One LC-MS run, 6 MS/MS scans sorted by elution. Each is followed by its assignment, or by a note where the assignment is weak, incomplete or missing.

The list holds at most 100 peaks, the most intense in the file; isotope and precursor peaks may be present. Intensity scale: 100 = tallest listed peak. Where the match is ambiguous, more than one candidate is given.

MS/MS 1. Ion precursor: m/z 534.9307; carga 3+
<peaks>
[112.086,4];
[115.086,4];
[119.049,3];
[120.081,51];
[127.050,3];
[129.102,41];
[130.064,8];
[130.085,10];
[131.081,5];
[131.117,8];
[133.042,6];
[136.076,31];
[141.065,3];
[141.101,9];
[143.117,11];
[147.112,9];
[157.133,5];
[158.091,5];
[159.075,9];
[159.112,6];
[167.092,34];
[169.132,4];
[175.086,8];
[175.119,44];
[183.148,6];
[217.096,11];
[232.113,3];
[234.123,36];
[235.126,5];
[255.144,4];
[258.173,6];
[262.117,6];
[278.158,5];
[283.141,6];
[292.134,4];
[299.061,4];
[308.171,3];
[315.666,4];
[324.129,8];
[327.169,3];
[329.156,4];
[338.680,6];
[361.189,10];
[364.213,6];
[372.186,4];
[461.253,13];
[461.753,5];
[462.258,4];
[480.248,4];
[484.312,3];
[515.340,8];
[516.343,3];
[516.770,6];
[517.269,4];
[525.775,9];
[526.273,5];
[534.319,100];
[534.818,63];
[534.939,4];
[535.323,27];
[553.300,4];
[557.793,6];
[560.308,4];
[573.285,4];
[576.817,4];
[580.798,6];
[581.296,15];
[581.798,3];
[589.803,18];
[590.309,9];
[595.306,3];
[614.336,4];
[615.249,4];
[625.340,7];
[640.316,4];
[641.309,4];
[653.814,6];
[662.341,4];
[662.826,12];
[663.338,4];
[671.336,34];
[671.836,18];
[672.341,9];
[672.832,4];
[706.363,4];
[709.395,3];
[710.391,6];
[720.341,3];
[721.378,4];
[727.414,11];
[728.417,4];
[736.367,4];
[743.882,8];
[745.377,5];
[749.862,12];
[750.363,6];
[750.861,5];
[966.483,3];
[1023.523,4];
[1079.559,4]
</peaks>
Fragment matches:
175.119,y1
515.340,y4
258.173,y4^2+
727.414,y6
364.213,y6^2+
461.253,y7^2+
525.775,y8^2+
589.803,y9^2+
671.336,y10^2+
262.117,b2
158.091,y1-NH3
710.391,y6-NH3
516.770,y8-H2O^2+
580.798,y9-H2O^2+
581.296,y9-NH3^2+
662.826,y10-NH3^2+
234.123,a2
324.129,internal-EH(cam)
615.249,internal-YQEH(cam)
112.086,imm R-NH3
120.081,imm F
136.076,imm Y
235.126,a2 isotope
461.753,y7^2+ isotope
462.258,y7^2+ 2nd isotope
516.343,y4 isotope
517.269,y8-H2O^2+ isotope
526.273,y8^2+ isotope
581.798,y9-NH3^2+ isotope
590.309,y9^2+ isotope
671.836,y10^2+ isotope
672.341,y10^2+ 2nd isotope
728.417,y6 isotope
Possible peptides: {"NFYQEH(cam)PDLARR": "75%"}

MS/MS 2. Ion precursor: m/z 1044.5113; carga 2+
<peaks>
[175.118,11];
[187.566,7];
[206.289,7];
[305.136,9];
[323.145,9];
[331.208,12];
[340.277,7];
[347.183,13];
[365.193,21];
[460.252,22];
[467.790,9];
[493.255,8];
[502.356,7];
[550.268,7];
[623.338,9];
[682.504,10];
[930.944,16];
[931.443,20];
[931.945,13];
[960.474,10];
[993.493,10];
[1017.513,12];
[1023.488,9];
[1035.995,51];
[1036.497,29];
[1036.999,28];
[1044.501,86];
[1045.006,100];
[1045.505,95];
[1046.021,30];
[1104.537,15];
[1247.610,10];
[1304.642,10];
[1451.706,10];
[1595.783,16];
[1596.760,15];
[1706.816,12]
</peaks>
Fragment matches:
175.118,y1
331.208,y3
460.252,y4
960.474,y8
1104.537,y10
1304.642,y12
1451.706,y13
930.944,y17^2+
365.193,b3
493.255,b4
347.183,b3-H2O
1035.995,prec-NH3^2+
1044.501,prec^2+
931.443,y17^2+ isotope
931.945,y17^2+ 2nd isotope
1036.497,prec-NH3^2+ isotope
1036.999,prec-NH3^2+ 2nd isotope
1045.006,prec^2+ isotope
1045.505,prec^2+ 2nd isotope
Possible peptides: {"NLHQSGFSLSGTQVD(cam)EGVR": "60%"}

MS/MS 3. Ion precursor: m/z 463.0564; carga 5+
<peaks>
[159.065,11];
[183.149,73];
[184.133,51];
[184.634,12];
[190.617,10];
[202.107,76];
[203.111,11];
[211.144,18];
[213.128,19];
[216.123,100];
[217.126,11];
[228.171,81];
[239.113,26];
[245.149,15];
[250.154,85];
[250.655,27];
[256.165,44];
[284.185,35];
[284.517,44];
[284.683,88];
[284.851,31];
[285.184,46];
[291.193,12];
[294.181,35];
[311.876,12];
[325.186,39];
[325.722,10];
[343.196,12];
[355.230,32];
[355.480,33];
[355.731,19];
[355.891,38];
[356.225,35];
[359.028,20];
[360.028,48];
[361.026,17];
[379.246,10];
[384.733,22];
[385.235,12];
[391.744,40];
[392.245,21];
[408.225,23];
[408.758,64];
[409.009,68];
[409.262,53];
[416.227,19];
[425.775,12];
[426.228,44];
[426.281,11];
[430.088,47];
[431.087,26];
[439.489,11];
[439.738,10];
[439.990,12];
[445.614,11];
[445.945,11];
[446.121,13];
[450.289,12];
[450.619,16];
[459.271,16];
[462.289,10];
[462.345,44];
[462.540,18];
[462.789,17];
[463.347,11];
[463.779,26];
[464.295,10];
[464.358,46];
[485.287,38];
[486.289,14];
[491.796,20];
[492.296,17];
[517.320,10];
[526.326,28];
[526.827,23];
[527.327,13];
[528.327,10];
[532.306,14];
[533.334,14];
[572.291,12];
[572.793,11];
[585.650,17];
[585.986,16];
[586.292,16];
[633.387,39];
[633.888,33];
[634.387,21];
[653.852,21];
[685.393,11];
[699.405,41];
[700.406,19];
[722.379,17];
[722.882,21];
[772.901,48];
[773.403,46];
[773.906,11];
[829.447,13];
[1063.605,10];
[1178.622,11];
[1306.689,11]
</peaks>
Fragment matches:
294.181,y2
1063.605,y8
532.306,y8^2+
1178.622,y9
1306.689,y10
653.852,y10^2+
722.379,y11^2+
772.901,y12^2+
829.447,y13^2+
585.650,y14^3+
256.165,b2
343.196,b3
325.186,b3-H2O
228.171,a2
585.986,y14^3+ isotope
722.882,y11^2+ isotope
773.403,y12^2+ isotope
773.906,y12^2+ 2nd isotope
Possible peptides: {"(cam)-VVSTLPITHQDWLRGKEFK": "60%"}

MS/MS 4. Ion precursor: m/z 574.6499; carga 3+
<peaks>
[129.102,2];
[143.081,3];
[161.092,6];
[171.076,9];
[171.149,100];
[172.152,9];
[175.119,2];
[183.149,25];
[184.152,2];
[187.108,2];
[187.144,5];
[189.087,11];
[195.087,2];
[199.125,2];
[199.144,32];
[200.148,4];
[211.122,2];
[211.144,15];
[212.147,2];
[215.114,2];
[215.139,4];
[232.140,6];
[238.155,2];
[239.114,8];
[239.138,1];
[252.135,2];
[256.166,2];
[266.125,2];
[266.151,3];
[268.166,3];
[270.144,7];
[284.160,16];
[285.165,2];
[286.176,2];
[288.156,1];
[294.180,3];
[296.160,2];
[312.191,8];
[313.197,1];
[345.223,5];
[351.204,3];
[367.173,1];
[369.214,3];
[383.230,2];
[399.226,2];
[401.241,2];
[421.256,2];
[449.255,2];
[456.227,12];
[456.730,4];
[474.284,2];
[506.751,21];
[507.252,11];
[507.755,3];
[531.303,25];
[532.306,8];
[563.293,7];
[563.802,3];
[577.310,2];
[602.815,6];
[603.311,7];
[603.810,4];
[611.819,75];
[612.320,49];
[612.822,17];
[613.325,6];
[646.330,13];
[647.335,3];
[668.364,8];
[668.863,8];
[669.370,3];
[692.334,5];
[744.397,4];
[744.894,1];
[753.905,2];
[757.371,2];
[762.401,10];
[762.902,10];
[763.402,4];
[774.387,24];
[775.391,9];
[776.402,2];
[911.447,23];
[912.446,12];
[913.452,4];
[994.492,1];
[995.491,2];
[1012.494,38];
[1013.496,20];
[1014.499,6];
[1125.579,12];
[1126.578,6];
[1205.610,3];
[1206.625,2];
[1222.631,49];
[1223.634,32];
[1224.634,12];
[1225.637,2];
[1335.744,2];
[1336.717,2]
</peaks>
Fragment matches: -
Possible peptides: no reliable match

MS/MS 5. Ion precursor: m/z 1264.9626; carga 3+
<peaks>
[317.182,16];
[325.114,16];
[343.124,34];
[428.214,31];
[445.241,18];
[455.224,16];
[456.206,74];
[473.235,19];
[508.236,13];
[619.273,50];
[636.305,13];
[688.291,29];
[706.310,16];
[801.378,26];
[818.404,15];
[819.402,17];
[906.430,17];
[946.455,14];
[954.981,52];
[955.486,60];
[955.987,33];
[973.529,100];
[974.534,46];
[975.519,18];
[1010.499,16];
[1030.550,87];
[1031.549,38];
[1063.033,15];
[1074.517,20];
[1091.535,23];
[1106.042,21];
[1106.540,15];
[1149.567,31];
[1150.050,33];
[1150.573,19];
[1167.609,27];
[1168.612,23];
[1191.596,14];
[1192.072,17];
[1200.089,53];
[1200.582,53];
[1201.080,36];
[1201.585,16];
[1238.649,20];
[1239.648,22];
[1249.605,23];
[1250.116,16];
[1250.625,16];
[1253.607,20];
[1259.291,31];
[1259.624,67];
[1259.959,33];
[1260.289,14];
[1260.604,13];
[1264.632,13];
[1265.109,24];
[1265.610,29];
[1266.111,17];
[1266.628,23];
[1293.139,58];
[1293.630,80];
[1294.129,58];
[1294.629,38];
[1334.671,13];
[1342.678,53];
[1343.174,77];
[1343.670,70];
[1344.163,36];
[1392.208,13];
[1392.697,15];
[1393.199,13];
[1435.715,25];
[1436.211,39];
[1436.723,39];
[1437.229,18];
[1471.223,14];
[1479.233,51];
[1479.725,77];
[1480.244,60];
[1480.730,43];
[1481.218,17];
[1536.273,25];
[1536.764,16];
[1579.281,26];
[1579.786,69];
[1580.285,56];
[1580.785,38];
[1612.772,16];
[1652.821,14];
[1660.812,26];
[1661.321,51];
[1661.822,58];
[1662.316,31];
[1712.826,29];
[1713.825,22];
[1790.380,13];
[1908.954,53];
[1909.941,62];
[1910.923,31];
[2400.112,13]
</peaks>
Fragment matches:
973.529,y9
1167.609,y10
1238.649,y11
1712.826,y15
1908.954,y17
954.981,y17^2+
1106.042,y20^2+
1149.567,y21^2+
1200.089,y22^2+
1249.605,y23^2+
1293.139,y24^2+
1342.678,y25^2+
1392.208,y26^2+
1435.715,y27^2+
1479.233,y28^2+
1579.281,y30^2+
1660.812,y31^2+
473.235,b5
636.305,b6
946.455,y17-NH3^2+
1010.499,y18-NH3^2+
343.124,b4-NH3
455.224,b5-H2O
456.206,b5-NH3
619.273,b6-NH3
706.310,b7-NH3
818.404,b8-H2O
819.402,b8-NH3
906.430,b9-NH3
1091.535,b11-H2O
1191.596,b12-NH3
445.241,a5
1259.291,prec-NH3^3+
955.486,y17^2+ isotope
955.987,y17^2+ 2nd isotope
974.534,y9 isotope
1106.540,y20^2+ isotope
1168.612,y10 isotope
1200.582,y22^2+ isotope
1201.080,y22^2+ 2nd isotope
1201.585,y22^2+ 3rd isotope
1239.648,y11 isotope
1250.116,y23^2+ isotope
1250.625,y23^2+ 2nd isotope
1259.624,prec-NH3^3+ isotope
1259.959,prec-NH3^3+ 2nd isotope
1260.289,prec-NH3^3+ 3rd isotope
1293.630,y24^2+ isotope
1294.129,y24^2+ 2nd isotope
1294.629,y24^2+ 3rd isotope
1343.174,y25^2+ isotope
1343.670,y25^2+ 2nd isotope
1344.163,y25^2+ 3rd isotope
1436.211,y27^2+ isotope
1436.723,y27^2+ 2nd isotope
1437.229,y27^2+ 3rd isotope
1479.725,y28^2+ isotope
1579.786,y30^2+ isotope
1580.285,y30^2+ 2nd isotope
1580.785,y30^2+ 3rd isotope
1661.321,y31^2+ isotope
1661.822,y31^2+ 2nd isotope
1662.316,y31^2+ 3rd isotope
1713.825,y15 isotope
Possible peptides: {"QSSGLYSLSSVVSVTSSSQPVTC(cam)NVAH(cam)PATNTKVDK": "60%", "QSSGLYSLSSVVSVTSSSQPVTC(cam)NVAHPATNTKVD(cam)K": "5%", "QSSGLYSLSSVVSVTSSSQPVTC(cam)NVAHPATNTK(cam)VDK": "5%"}

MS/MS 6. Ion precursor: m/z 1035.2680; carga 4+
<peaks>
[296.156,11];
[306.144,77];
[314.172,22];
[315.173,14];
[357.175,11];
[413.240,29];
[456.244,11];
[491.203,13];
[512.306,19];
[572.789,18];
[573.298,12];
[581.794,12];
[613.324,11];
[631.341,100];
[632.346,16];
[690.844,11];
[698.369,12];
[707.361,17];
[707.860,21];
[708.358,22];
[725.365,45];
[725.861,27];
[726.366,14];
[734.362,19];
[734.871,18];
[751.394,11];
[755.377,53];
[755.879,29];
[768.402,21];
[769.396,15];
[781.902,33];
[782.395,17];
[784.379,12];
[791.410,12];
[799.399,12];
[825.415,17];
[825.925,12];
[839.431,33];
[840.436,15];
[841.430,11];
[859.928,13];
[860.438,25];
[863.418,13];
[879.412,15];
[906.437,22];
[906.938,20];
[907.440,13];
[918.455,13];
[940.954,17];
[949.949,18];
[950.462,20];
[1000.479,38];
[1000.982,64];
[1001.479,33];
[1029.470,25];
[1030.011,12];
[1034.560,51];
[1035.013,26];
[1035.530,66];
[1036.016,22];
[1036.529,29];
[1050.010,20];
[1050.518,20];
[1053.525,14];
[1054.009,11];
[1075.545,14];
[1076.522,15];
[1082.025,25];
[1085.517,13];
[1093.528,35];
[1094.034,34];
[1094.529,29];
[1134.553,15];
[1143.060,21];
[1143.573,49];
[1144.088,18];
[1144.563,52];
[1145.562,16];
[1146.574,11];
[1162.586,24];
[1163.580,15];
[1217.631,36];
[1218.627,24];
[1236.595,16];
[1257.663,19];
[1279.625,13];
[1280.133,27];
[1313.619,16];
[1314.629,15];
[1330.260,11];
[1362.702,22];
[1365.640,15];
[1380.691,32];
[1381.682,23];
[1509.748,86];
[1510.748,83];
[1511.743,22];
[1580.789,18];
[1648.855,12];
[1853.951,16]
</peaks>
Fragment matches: -
Possible peptides: no confident match

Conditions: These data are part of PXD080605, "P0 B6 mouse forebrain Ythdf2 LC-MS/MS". The sample is from Mus musculus. Recorded for this sample: strain: C57BL/6; material: forebrain; time: postnatal day 0; genotype: wild type; treatment: Ythdf2 antibody pull-down; extract: co-immunoprecipitation, in-gel digest. Peptides were produced with trypsin as the protease. For these measurements the instrument was Q Exactive Plus and fragmentation was done by HCD.